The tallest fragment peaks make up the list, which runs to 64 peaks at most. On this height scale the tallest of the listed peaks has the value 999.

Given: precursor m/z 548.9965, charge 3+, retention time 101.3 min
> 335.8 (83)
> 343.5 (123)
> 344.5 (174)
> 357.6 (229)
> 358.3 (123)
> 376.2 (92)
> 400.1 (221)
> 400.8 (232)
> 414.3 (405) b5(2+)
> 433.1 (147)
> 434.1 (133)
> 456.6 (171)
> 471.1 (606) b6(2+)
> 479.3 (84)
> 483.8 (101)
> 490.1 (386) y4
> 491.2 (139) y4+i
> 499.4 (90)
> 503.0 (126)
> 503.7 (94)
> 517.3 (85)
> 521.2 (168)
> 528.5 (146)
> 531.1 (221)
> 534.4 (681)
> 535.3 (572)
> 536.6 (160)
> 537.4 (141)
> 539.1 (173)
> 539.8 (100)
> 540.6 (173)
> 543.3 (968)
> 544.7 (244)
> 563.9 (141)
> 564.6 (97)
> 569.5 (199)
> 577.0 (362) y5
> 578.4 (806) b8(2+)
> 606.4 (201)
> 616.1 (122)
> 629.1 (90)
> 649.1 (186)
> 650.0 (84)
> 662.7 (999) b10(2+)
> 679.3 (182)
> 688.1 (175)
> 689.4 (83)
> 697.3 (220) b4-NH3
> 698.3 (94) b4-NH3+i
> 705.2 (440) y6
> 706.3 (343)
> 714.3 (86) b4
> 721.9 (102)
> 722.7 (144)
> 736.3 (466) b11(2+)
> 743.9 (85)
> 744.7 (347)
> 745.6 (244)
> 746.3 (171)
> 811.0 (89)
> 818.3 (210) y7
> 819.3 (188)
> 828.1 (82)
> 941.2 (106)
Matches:
1) [TMT6plex]-RVTQILQSPAFR - 0.99
PTMs: a TMT 6/10/11-plex tag on the N-terminus
Formula: C71[13C]4H126N21[15N]O19
Calculated monoisotopic mass: 1643.9674 Da
Precursor mass error: +0.2 ppm
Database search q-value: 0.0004
Order not shown by the fragments: R1-Q4, P9-A10

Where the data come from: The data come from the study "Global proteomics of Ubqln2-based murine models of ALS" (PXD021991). The study's record names Homo sapiens and Mus musculus. Experimental condition: material: hippocampus; tmt channels: Ubqln2 knockout and wild type littermates mixed; method: TMT10-plex SPS-MS3, Orbitrap Fusion; fraction: 5. Digested with trypsin. Fragmentation mode: CID. Fragment masses are of low resolution, good to about 0.5 m/z.